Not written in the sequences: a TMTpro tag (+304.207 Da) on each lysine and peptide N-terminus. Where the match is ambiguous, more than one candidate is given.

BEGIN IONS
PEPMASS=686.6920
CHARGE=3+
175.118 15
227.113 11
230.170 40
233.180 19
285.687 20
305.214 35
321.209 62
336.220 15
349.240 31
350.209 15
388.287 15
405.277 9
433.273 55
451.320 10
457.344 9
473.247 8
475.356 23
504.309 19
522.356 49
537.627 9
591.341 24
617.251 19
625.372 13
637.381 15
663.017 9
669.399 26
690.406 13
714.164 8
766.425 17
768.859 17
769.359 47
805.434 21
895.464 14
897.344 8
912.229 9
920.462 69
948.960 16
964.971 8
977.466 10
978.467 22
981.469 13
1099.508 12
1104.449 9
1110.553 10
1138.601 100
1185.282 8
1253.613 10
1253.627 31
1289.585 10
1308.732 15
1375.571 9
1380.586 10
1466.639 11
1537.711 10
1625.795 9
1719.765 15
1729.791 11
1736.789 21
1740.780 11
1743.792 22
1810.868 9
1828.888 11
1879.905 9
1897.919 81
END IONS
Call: QASVDDSREEDKA, probability 0.99
Molecular formula: C72[13C]14H142N20[15N]4O33 | Theoretical neutral mass: 2057.0522 Da | Share of listed intensity explained: 38% | Cleavages seen: 10 of 12 | Protein match: Protein phosphatase Slingshot homolog 3 (Ssh3, Q8K330) | Location: 637-649 | Organism: Mus musculus | Precursor neutral mass: 2057.054 Da | Residues whose order the peaks leave open: S7-R8, K12-A13
Explained peaks: y2 at 522.36, y3 at 637.38, y4 at 766.43, y5 at 895.46, y7 at 1138.60, y8 at 1253.63, y12 at 1625.80, b1 at 433.27, b2 at 504.31, b3 at 591.34, b4 at 690.41, b5 at 805.43, b6 at 920.46, b11 2+ at 768.86, a1 at 405.28, cleaved tag at 305.21

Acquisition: Sample source (organism): Mus musculus. Experimental condition: strain: C57BL/6J; genotype: wild type; mixed in run: ages 6, 15, 24 and 30 months. Proteolysis: trypsin. The instrument was Orbitrap Fusion Lumos.